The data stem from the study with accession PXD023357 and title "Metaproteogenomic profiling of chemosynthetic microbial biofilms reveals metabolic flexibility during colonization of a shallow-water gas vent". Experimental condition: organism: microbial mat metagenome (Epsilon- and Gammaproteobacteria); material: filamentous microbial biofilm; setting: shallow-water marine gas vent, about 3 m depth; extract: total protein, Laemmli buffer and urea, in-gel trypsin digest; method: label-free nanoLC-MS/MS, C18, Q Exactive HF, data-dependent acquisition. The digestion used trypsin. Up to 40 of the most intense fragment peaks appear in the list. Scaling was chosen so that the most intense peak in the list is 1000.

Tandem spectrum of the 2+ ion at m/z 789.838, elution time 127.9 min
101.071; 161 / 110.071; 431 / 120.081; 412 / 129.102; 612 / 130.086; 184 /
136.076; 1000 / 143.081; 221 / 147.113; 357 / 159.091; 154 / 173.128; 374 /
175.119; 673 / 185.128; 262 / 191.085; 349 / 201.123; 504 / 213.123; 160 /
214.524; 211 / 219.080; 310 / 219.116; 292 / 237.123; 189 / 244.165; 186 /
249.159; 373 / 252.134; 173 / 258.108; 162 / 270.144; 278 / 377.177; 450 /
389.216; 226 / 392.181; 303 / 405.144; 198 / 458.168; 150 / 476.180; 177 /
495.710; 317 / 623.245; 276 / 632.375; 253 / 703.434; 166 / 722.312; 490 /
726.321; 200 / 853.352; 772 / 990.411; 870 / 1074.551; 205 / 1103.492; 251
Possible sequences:
1) AM[+15.9949]ADALHMVMDSDR	99%
PTMs: oxidation on M2
Chemical formula: C62H103N19O23S3
Theoretical neutral mass: 1577.6636 Da
Intensity explained: 48%
Backbone bonds with an ion: 9 of 13
Neutral mass: 1577.661 Da
Fragment annotation:
101.071; 161 (none) / 110.071; 431 (Imm-H) / 120.081; 412 (none) / 129.102; 612 (none) / 130.086; 184 (none) /
136.076; 1000 (none) / 143.081; 221 (none) / 147.113; 357 (none) / 159.091; 154 (none) / 173.128; 374 (none) /
175.119; 673 (y1) / 185.128; 262 (AL internal) / 191.085; 349 (a2) / 201.123; 504 (none) / 213.123; 160 (none) /
214.524; 211 (none) / 219.080; 310 (b2) / 219.116; 292 (none) / 237.123; 189 (none) / 244.165; 186 (none) /
249.159; 373 (none) / 252.134; 173 (none) / 258.108; 162 (ADA internal) / 270.144; 278 (none) / 377.177; 450 (y3) /
389.216; 226 (none) / 392.181; 303 (none) / 405.144; 198 (b4) / 458.168; 150 (b5-18) / 476.180; 177 (b5) /
495.710; 317 (y8(2+)) / 623.245; 276 (y5) / 632.375; 253 (none) / 703.434; 166 (none) / 722.312; 490 (y6) /
726.321; 200 (b7) / 853.352; 772 (y7) / 990.411; 870 (y8) / 1074.551; 205 (none) / 1103.492; 251 (y9)